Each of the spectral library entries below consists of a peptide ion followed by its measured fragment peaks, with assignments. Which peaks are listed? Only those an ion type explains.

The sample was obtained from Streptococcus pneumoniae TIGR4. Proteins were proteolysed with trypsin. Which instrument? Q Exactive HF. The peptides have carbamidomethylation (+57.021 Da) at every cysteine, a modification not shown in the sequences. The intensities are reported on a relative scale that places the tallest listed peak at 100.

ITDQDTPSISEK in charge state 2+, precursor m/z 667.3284
<peaks>
1119.521: 25 y10+
987.475: 17 y9-NH3+
876.441: 40 y8+
761.406: 47 y7+
660.357: 100 y6+
363.190: 66 y3+
312.155: 14 b3-H2O+
258.145: 15 y2-H2O+
244.093: 28 internal-DQ
217.083: 32 internal-TD
215.139: 46 b2+
147.113: 21 y1+
</peaks>
Conf.: near certain, 99%